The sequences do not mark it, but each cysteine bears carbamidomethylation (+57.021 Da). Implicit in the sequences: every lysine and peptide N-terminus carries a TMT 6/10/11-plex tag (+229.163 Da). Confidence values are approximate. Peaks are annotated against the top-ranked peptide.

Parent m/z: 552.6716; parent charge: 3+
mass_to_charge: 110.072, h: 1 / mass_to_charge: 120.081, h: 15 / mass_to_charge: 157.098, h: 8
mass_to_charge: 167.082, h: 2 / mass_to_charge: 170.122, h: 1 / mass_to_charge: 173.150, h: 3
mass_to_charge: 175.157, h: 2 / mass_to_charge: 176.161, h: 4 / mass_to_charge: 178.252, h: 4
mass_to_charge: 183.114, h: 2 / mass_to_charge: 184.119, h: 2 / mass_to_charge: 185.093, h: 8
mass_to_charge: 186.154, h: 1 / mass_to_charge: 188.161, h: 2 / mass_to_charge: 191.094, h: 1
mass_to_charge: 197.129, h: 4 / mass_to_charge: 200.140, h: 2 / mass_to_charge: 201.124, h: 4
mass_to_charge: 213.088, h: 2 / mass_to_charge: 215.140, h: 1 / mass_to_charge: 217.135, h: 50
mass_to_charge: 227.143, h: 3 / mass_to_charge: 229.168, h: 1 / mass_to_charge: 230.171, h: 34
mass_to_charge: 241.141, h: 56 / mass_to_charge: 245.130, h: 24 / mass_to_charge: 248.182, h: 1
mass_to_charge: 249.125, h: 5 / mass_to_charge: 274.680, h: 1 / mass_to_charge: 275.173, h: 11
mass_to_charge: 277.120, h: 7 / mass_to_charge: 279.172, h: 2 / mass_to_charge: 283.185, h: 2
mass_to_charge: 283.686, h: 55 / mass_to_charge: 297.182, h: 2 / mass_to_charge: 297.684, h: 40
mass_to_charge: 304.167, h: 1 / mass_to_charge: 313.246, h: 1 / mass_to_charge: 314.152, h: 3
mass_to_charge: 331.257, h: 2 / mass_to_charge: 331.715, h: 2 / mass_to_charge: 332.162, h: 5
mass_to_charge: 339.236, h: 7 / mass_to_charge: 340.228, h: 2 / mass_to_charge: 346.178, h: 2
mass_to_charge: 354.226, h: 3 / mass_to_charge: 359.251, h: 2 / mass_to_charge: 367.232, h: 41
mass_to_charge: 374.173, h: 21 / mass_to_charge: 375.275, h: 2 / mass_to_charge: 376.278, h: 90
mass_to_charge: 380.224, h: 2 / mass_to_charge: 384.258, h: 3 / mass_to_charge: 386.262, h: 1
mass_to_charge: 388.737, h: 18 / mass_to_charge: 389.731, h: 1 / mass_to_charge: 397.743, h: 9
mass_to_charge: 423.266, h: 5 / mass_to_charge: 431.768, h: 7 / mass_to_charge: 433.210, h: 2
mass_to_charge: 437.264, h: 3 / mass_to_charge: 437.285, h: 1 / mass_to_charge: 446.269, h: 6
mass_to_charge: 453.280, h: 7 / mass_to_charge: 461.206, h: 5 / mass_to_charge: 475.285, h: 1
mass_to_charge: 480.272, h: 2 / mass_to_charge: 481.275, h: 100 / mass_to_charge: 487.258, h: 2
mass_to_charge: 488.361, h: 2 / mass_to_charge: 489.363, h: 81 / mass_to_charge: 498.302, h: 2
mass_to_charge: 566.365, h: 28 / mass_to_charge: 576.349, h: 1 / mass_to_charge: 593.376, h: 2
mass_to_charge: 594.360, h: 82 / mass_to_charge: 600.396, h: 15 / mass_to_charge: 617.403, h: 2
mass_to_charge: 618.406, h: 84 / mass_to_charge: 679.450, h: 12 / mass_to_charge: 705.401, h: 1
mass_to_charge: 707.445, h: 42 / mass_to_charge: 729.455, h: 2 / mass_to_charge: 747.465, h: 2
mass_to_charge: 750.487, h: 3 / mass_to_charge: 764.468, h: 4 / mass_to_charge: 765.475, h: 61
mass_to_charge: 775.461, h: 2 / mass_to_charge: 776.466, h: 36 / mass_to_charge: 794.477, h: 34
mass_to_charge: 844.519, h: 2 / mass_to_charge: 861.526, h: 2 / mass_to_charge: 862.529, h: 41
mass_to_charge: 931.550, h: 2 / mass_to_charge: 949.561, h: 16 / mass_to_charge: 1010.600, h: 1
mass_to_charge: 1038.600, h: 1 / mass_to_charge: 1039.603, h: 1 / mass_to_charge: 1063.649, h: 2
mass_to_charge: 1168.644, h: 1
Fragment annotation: b(2) = 481.275, y(1) = 376.278, y(3) = 618.406, b(3) = 594.360, y(2) = 489.363, y(4) = 765.475, b(2)^2 = 241.141, int. PF-CO = 217.135, b(4) = 707.445, y(5) = 862.529, b(1) = 367.232, b(3)^2 = 297.684, b(5)-H2O = 776.466, whole tag = 230.171, b(5) = 794.477, a(3) = 566.365, int. PF = 245.130, int. PFE = 374.173, b(5)-H2O^2 = 388.737, y(6) = 949.561, y(3)-H2O = 600.396, imm(F) = 120.081, a(4) = 679.450, b(5)^2 = 397.743, int. SP-CO = 157.098, int. SP = 185.093, int. FE = 277.120, a(1) = 339.236, a(2) = 453.280, y(5)^2 = 431.768, b(6)^2 = 446.269, int. SPFE = 461.206, int. SPF = 332.162, int. FE-CO = 249.125, int. LS = 201.124, b(4)^2 = 354.226, b(6)-H2O^2 = 437.264, int. SPF-H2O = 314.152, y(4)-H2O = 747.465, b(1)^2 = 184.119, int. LS-H2O = 183.114, int. SP-H2O = 167.082, y(5)-H2O = 844.519, y(1)-NH3 = 359.251, y(6)-H2O = 931.550, int. PFEI = 487.258, b(7)+i = 1039.603, b(7) = 1038.600, a(7) = 1010.600, b(3)-H2O = 576.349, imm(H) = 110.072, y(6)^2 = 475.285
Leading candidate: HNLLSPFEIK
Probability: 0.99
Molecular formula: C72[13C]8H128N16[15N]2O19
Calculated monoisotopic mass: 1654.9812 Da
Error: +7.1 ppm
Matched intensity: 88%
Cleavages seen: 9 of 9
Organism: Desulfitobacterium hafniense
Observed mass: 1654.993 Da
Stretches of unproven order: none

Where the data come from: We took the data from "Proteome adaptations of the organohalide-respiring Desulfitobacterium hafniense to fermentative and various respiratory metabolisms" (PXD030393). Organism: Desulfitobacterium hafniense DCB-2. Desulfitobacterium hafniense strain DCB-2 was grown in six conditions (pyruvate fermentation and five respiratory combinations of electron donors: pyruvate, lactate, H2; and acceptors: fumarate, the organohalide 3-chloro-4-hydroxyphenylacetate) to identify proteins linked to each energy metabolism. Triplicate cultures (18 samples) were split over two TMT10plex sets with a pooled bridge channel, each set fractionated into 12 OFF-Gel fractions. For digestion, trypsin was used. Which instrument and fragmentation? Orbitrap Fusion Lumos and HCD.